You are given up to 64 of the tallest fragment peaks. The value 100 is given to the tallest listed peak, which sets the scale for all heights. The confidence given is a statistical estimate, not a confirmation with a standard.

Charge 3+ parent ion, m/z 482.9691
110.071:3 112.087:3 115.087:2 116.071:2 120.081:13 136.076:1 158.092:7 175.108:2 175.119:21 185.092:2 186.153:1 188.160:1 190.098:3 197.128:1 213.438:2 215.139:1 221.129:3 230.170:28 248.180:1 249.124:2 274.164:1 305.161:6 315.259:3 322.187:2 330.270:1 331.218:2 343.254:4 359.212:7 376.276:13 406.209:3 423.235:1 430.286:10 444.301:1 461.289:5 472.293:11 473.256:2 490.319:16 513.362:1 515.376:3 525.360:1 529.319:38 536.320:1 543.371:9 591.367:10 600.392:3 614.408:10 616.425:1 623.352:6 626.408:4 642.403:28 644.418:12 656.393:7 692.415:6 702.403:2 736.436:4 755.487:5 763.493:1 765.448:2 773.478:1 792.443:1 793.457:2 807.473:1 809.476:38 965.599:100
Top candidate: [TMT6plex]-EIGILTTNK[TMT6plex]
Confidence: high
Theoretical neutral mass: 1445.8859 Da
Precursor error: -0.3 ppm
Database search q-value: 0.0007
Residues whose order the peaks leave open: none
Interpreted peaks: 376.276 -> y1 +K[TMT6plex], 490.319 -> y2 +N, 591.367 -> y3 +T, 692.415 -> y4 +T, 359.212 -> b1 +[TMT6plex]-E, 472.293 -> b2 +I, 529.319 -> b3 +G, 642.403 -> b4 +I, 755.487 -> b5 +L, 331.218 -> a1, 444.301 -> a2, 614.408 -> a4, 230.170 -> whole tag

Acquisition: The sample comes from Homo sapiens. Recorded for this sample: material: esophageal biopsy; multiplexed: Barrett's esophagus, paired adjacent normal and non-Barrett's control biopsies. Peptides were produced with trypsin as the protease. The peptides were measured on Q Exactive HF-X. Fragment m/z values are singly charged equivalents where a charge could be assigned, and as recorded otherwise.